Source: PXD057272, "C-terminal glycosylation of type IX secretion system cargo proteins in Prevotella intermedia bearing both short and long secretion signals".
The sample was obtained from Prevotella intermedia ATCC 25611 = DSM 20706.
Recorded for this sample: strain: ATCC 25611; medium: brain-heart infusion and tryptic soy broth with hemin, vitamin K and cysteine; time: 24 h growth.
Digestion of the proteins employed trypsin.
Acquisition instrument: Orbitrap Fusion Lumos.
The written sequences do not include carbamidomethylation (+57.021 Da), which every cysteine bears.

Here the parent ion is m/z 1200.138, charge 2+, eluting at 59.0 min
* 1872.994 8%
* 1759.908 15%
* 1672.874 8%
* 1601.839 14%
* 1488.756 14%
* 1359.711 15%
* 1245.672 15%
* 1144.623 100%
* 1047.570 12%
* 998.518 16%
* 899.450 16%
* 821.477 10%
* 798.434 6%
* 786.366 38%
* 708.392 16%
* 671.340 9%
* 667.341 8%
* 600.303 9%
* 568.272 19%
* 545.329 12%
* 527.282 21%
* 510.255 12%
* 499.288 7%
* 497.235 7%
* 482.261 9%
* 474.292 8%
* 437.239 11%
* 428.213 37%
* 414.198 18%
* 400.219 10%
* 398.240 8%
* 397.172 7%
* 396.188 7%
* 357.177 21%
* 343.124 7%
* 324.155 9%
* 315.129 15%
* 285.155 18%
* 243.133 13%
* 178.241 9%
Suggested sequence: IENAVLSALENTPPELYADIVK
Reliability: 99%
Chemical formula: C108H175N25O36 | Calculated monoisotopic mass: 2398.2632 Da | Intensity explained: 77% | Protein: Cell shape-determining protein MreB (mreB, A0A0S3ULS5) | Protein's organism: Prevotella intermedia | Measured neutral mass: 2398.261 Da
Labelled peaks: y10+ 1144.623, b4+ 428.213, b3+ 357.177, b5+ 527.282, int. ENAV 414.198, int. NAV 285.155, y6+ 708.392, y11+ 1245.672, int. ENA 315.129, y16+ 1759.908, y12+ 1359.711, y13+ 1488.756, y14+ 1601.839, b2+ 243.133, b5-NH3+ 510.255, y9+ 1047.570, y5+ 545.329, int. PPEL 437.239, y7+ 821.477, a4+ 400.219, int. PPELYA 671.340, int. PPE 324.155, int. PPELY 600.303, y15+ 1672.874, y17+ 1872.994, y4+ 474.292, int. NAVL 398.240, a5+ 499.288, b8+ 798.434